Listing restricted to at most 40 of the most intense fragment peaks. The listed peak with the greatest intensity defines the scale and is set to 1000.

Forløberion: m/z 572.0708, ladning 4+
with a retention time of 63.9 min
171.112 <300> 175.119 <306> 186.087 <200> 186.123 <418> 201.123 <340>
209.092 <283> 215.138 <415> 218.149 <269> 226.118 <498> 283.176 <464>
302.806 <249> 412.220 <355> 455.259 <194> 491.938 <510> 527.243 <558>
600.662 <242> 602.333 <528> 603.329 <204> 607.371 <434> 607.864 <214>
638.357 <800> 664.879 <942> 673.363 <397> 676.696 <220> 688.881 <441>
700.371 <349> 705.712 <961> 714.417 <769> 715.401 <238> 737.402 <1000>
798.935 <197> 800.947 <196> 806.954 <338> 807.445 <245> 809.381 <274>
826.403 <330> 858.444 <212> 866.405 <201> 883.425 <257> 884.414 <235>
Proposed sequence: SAKPAFAGQVDLDLLRSQQLK
Estimated probability: 90%
Mass error: +0.1 ppm
Explained intensity: 24%
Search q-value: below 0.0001
Measured neutral mass: 2284.254 Da
Fragment matches: b5 = 455.259 | b6 = 602.333 | y10++ = 607.371 | y11++ = 664.879 | b7 = 673.363 | y12++ = 714.417 | y14++ = 806.954 | b9 = 858.444

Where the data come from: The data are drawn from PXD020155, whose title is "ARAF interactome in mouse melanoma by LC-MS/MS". Sampled organism(s): Mus musculus. Sample details: strain: NRAS-mutated mouse melanoma cells; material: cultured melanoma cells; medium: HAM F-12 with 10% fetal bovine serum; extract: anti-ARAF immunoprecipitation, on-bead tryptic digest. The proteins were cleaved with trypsin. The fragmentation method was HCD, and the measurements were made on Q Exactive HF-X.